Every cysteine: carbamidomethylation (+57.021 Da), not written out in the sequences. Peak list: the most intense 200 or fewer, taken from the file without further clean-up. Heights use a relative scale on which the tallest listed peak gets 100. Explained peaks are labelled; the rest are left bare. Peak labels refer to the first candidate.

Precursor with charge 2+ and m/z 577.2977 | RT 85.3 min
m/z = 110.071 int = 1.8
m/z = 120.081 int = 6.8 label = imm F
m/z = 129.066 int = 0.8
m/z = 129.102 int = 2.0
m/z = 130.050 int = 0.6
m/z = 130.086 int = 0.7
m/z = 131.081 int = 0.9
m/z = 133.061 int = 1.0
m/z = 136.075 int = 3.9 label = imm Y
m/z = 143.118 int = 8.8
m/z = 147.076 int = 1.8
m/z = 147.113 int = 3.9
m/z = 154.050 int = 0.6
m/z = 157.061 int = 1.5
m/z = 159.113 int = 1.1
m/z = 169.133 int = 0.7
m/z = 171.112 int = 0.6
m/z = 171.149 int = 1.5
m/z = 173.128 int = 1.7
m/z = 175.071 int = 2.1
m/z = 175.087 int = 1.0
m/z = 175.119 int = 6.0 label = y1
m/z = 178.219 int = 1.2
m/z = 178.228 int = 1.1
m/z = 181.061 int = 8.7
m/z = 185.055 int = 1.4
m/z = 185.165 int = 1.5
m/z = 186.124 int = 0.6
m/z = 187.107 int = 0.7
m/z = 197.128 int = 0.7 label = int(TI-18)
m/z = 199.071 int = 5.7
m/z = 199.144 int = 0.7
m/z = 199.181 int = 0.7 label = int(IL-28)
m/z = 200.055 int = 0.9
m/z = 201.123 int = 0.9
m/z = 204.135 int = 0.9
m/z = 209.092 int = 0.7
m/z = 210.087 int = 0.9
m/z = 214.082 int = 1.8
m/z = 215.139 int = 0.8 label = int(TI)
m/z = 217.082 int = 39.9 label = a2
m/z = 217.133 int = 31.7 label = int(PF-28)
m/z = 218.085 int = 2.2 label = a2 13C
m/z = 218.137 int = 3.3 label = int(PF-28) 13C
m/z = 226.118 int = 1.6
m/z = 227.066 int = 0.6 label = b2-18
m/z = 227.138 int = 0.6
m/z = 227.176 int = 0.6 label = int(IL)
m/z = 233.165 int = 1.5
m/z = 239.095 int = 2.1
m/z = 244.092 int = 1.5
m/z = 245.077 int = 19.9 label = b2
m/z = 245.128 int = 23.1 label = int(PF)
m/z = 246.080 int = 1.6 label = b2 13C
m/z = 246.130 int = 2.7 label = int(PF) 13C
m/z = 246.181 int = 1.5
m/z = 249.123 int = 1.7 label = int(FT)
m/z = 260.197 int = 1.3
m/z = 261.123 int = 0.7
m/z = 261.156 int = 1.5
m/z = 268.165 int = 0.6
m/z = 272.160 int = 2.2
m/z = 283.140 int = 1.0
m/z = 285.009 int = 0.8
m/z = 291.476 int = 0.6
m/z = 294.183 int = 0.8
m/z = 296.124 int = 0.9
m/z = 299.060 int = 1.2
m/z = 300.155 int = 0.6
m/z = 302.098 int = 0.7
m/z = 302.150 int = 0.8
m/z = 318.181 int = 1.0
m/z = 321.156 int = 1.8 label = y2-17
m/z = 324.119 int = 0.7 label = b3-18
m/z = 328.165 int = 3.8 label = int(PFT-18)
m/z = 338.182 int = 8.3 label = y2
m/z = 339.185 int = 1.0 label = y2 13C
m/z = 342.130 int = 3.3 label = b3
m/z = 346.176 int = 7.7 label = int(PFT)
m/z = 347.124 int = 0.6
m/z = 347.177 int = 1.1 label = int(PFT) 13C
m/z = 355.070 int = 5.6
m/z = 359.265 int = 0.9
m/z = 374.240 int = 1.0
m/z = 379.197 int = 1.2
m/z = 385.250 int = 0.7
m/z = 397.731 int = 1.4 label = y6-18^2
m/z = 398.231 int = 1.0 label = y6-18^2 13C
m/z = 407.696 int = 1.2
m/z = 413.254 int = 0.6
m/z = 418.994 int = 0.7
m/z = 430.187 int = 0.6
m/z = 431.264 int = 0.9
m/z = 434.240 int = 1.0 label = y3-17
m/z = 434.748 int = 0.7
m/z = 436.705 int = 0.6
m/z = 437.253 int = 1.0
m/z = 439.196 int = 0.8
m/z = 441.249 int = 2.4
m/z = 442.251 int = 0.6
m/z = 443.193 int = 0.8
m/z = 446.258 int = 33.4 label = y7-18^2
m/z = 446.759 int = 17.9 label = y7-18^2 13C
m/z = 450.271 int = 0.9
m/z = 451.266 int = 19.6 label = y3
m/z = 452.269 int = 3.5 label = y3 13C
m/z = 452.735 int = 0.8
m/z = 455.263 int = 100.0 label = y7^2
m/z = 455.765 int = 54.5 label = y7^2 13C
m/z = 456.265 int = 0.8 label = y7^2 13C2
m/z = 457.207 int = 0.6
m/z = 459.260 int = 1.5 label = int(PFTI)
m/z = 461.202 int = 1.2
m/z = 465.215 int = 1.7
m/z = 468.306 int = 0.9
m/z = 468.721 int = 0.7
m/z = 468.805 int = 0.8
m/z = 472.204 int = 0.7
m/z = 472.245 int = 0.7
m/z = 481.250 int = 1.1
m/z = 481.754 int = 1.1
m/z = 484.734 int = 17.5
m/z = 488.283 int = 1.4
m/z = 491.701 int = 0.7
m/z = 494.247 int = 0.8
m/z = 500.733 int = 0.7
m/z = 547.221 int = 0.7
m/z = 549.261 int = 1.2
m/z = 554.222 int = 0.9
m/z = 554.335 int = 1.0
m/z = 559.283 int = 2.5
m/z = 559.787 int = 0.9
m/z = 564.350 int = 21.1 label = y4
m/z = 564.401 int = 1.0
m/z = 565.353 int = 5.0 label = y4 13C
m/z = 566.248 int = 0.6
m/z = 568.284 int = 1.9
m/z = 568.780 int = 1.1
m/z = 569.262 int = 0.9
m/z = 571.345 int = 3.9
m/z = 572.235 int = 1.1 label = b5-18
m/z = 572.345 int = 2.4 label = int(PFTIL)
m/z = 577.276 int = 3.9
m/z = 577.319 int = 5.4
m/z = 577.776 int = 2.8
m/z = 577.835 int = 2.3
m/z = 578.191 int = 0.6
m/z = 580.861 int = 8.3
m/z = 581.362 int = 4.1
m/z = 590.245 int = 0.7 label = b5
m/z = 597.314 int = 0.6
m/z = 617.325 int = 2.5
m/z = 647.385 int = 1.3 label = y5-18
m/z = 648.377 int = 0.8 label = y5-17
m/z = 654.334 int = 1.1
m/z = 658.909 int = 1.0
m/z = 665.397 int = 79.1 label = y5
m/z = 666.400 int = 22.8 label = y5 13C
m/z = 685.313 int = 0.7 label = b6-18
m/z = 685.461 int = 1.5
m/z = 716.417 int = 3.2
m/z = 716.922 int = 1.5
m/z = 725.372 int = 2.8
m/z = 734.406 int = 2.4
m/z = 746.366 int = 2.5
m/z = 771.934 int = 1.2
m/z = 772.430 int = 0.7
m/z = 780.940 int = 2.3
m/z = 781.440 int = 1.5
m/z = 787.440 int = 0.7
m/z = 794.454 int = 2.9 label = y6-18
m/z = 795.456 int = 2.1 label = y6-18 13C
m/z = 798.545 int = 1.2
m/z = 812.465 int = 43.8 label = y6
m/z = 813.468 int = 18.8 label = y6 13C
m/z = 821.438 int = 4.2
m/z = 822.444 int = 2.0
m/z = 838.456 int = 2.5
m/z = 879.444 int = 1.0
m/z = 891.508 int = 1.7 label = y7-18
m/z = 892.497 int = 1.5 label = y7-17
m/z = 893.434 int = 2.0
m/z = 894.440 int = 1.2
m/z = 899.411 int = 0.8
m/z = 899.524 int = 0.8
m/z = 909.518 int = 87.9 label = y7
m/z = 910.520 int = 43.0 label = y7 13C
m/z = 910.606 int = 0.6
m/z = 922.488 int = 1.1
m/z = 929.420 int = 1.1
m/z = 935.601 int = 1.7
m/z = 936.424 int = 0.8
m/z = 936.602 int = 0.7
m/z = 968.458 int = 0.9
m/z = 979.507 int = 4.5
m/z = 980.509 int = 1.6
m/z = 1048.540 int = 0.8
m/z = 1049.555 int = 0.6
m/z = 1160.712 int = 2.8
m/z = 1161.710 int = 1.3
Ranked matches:
  DQ[+0.9840]PFTILYR (prob. 98%)
Modified residues: deamidation on Q2
Theoretical neutral mass: 1152.5815 Da
Precursor error: -0.6 ppm
Matched intensity: 76%
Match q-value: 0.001
From protein: Fibulin-5 (FBLN5, Q9UBX5)
Order taken from the database: D1-Q2

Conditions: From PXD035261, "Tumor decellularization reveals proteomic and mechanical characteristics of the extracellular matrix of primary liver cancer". Sample species: Homo sapiens. Cleavage enzyme: trypsin. Fragment spectra were generated by HCD and measured on Orbitrap Fusion Lumos.